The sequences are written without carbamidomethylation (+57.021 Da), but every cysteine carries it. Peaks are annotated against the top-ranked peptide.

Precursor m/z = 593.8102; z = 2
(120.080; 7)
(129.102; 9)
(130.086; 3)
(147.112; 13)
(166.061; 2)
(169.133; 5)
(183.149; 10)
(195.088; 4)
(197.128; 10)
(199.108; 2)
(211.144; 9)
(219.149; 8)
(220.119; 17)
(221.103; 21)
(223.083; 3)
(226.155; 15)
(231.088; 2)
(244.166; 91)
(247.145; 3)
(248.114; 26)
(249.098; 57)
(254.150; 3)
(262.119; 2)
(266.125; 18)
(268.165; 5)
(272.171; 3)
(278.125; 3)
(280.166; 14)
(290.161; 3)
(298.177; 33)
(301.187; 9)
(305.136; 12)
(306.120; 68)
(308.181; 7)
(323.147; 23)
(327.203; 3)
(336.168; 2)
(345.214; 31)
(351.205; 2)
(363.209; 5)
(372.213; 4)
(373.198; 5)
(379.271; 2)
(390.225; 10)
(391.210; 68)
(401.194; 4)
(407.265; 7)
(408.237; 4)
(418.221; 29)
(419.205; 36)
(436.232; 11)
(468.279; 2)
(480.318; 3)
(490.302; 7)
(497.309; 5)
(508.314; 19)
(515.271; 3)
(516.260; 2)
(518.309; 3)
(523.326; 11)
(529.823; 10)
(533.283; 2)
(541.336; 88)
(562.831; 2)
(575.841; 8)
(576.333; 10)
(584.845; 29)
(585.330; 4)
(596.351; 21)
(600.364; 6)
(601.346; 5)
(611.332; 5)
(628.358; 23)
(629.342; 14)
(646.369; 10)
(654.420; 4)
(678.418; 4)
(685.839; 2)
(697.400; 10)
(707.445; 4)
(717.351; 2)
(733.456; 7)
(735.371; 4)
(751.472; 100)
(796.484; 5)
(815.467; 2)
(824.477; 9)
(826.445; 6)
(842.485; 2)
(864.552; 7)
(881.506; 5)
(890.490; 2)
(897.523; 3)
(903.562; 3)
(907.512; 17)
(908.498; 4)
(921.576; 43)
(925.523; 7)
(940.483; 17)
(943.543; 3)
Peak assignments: -
Best match: unidentified
Neutral mass: 1185.606 Da

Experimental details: Sample organism: Mus musculus. Sample details: material: liver; extract: carbamyl-lysine peptide immunoenrichment. Proteolytic enzyme: trypsin. MS2 spectra: HCD, acquired on Orbitrap Fusion Lumos.